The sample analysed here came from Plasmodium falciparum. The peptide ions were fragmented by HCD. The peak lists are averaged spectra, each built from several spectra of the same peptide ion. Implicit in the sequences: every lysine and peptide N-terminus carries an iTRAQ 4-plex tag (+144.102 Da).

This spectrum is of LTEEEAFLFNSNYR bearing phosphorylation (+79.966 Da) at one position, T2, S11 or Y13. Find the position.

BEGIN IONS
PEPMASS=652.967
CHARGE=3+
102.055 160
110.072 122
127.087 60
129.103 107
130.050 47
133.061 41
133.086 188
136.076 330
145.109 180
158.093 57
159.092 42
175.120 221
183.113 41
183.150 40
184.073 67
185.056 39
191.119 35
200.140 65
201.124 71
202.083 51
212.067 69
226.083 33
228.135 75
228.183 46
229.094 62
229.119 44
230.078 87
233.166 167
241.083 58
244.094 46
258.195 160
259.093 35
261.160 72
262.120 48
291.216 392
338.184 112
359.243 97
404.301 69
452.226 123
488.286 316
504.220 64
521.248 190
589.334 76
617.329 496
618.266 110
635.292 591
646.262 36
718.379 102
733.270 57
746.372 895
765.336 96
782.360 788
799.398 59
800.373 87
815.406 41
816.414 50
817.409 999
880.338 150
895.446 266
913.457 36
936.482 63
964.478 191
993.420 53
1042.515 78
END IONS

The modification is assigned to S11: LTEEEAFLFNS[+79.9663]NYR. Localization to S11 is in line with y2 at 338.184 and y3 at 452.226; localization to Y13 is not. Take b4 at 617.329, b5 at 746.372 and b6 at 817.409: this evidence fits S11 and not T2.

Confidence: near certain, 99%
Peak labels:
102.055: immonium E
136.076: immonium Y
145.109: intact tag
158.093: y1-NH3
175.120: y1
233.166: int(FL-CO)
241.083: int(EE-H2O)
258.195: b1
259.093: int(EE)
261.160: int(FL)
262.120: int(FN)
338.184: y2
359.243: b2
452.226: y3
488.286: b3
521.248: y4-H3PO4
589.334: a4
617.329: b4
635.292: y5-H3PO4
718.379: a5
733.270: y5
746.372: b5
782.360: y6-H3PO4
799.398: b6-H2O
817.409: b6
880.338: y6
895.446: y7-H3PO4
936.482: a7
964.478: b7
993.420: y7
1042.515: y8-H3PO4